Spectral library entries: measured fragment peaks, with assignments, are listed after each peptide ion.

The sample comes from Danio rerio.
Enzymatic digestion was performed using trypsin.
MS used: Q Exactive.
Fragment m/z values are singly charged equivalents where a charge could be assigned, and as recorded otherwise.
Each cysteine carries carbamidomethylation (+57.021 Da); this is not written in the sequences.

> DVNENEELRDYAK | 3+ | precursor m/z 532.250
<pre>
101.071 : 3
102.055 : 7 = imm(E)
110.072 : 18
115.087 : 2
120.081 : 12
127.087 : 9
129.102 : 23 = y1-H2O
130.086 : 12 = y1-NH3
136.076 : 16 = imm(Y)
141.066 : 3
141.102 : 3
142.087 : 8
143.118 : 6
147.113 : 24 = y1
148.060 : 2
152.057 : 2
158.092 : 2
159.077 : 2
159.091 : 4
169.097 : 8
169.133 : 2
171.076 : 2
171.113 : 6
173.092 : 3
175.119 : 6
181.060 : 2
185.129 : 2
187.108 : 100 = a2
187.143 : 7
197.128 : 3
199.072 : 3
199.108 : 2
199.180 : 20
200.139 : 3 = y2-H2O
201.124 : 5 = y2-NH3
207.112 : 2
213.033 : 2
215.103 : 13 = b2
215.138 : 8
216.097 : 9 = internal-NE-CO
218.150 : 7 = y2
223.108 : 2
224.102 : 2
226.083 : 6 = internal-NE-H2O
227.175 : 5
228.134 : 2
237.126 : 2
240.134 : 2
244.093 : 8 = internal-NE
249.108 : 22
254.146 : 4
264.080 : 7
272.161 : 2
284.197 : 5
292.075 : 3
296.151 : 2
316.212 : 3
342.201 : 6
344.181 : 2
345.214 : 7
367.234 : 4
381.212 : 4 = y3
385.244 : 6
386.240 : 9
401.209 : 3
445.723 : 2
448.782 : 5
451.229 : 2
468.253 : 2
473.242 : 3
475.739 : 9
514.288 : 6
606.230 : 3
622.362 : 5
643.350 : 4
652.339 : 2 = y5
721.434 : 2
741.423 : 3
765.425 : 2 = y6
772.448 : 2
836.461 : 18
845.454 : 4
848.432 : 3
894.453 : 2
927.510 : 4
949.540 : 2
1000.422 : 3
1023.508 : 5 = y8
1064.560 : 7
1120.518 : 3 = y9-NH3
1137.537 : 6
1137.550 : 11 = y9
1234.510 : 3
1248.580 : 4 = y10-H2O
1266.596 : 11 = y10
1276.578 : 5
1345.586 : 5
1363.612 : 12 = y11-NH3
1380.637 : 46 = y11
1390.597 : 2
</pre>
Estimated probability: 99%

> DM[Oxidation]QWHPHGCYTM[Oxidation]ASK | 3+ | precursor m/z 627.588
<pre>
101.071 : 22 = imm(Q)
101.108 : 7 = imm(K)
102.055 : 11
110.071 : 58 = imm(H)
129.102 : 83 = y1-H2O
130.065 : 7
130.086 : 30 = y1-NH3
136.076 : 39 = imm(Y)
147.113 : 53 = y1
171.076 : 45
175.119 : 23
181.060 : 14
182.045 : 100
185.092 : 8
185.165 : 6
197.128 : 7
199.071 : 42 = b2-CH4SO
207.124 : 9
215.139 : 33
216.098 : 6
216.134 : 8 = y2-H2O
225.123 : 8
234.145 : 25 = y2
235.119 : 61
237.123 : 8
242.149 : 6
243.135 : 10
244.166 : 10
246.042 : 20
258.145 : 9
263.069 : 42 = b2
276.155 : 11
288.203 : 13
305.182 : 14 = y3
307.118 : 9
324.145 : 40
326.171 : 9
327.130 : 17 = b3-CH4SO
354.169 : 7
373.173 : 7
391.127 : 24 = b3
424.148 : 17
435.179 : 8
452.206 : 20 = internal-QWH
471.171 : 11
495.213 : 11
498.218 : 9
503.723 : 9 = y9-CH4SO++
534.228 : 11
535.720 : 20 = y9++
536.234 : 12 = y5-NH3
543.241 : 9
545.303 : 38
552.253 : 25
594.214 : 17
610.207 : 13
611.768 : 9
619.289 : 12
621.275 : 15
629.341 : 12
644.773 : 8
651.259 : 10
693.341 : 7
694.341 : 21
732.300 : 10
749.326 : 11
769.833 : 11
792.315 : 6
800.836 : 6 = y13-H2O++
802.325 : 12
810.851 : 7
839.454 : 8
869.385 : 19 = y8-CH4SO
870.371 : 10
912.392 : 14
933.380 : 17 = y8
934.371 : 11
935.388 : 7
979.450 : 18
1013.445 : 21
1016.427 : 9
1080.422 : 23
1103.489 : 35 = y10-CH4SO
1132.447 : 7
1149.479 : 17 = y10-H2O
1167.489 : 99 = y10
1190.599 : 30
1286.530 : 15 = y11-H2O
1304.545 : 17 = y11
1490.621 : 28 = y12
1536.666 : 28
1601.652 : 36 = y13-NH3
1618.670 : 23 = y13
1673.708 : 8
1701.714 : 15 = y14-CH4SO
1736.724 : 7
1752.754 : 31
1799.727 : 22
1816.750 : 49
1880.735 : 7 = parent
</pre>
Estimated probability: 99%